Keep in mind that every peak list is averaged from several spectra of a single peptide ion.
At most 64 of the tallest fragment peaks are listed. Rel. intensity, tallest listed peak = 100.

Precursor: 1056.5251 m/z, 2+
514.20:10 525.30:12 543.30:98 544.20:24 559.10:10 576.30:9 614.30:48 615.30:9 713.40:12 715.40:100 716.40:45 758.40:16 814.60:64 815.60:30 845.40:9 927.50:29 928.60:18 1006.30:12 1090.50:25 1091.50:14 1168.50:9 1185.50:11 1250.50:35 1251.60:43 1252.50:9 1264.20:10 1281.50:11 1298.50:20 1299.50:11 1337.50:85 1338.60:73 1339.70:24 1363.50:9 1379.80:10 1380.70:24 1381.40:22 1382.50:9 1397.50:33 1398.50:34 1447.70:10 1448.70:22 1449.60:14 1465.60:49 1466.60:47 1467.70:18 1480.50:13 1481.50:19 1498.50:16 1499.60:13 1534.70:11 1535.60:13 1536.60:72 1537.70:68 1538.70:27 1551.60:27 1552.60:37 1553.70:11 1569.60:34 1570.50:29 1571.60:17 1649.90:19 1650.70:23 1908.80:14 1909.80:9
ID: YNNALAQSC[+57.0215]YLVTAPELGK 0.99
PTMs: carbamidomethylation on C9; Elemental formula: C93H146N24O30S; Calculated mass: 2111.0357 Da; Intensity explained: 80%; Species: Escherichia coli; Residues whose order the peaks leave open: Y1-A4, P15-L17, G18-K19
Labelled peaks:
* 543.30 = y5
* 614.30 = y6
* 715.40 = y7
* 814.60 = y8
* 927.50 = y9
* 1090.50 = y10
* 1250.50 = y11
* 1337.50 = y12
* 1465.60 = y13
* 1536.60 = y14
* 1649.90 = y15
* 576.30 = b5
* 1185.50 = b10
* 1298.50 = b11
* 1397.50 = b12
* 1498.50 = b13
* 1569.60 = b14
* 1908.80 = b17
* 1447.70 = y13-H2O
* 559.10 = b5-NH3
* 758.40 = b7-NH3
* 845.40 = b8-NH3
* 1168.50 = b10-NH3
* 1281.50 = b11-NH3
* 1480.50 = b13-H2O
* 1481.50 = b13-NH3
* 1551.60 = b14-H2O
* 1552.60 = b14-NH3
* 544.20 = y5 iso1
* 615.30 = y6 iso1
* 716.40 = y7 iso1
* 815.60 = y8 iso1
* 928.60 = y9 iso1
* 1091.50 = y10 iso1
* 1299.50 = b11 iso1
* 1338.60 = y12 iso1
* 1398.50 = b12 iso1
* 1466.60 = y13 iso1
* 1499.60 = b13 iso1
* 1537.70 = y14 iso1
* 1553.70 = b14-NH3 iso1
* 1570.50 = b14 iso1
* 1909.80 = b17 iso1

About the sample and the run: Organism of origin: Escherichia coli. Fragmentation used: CID. The fragment scans are low resolution (about ±0.5 m/z).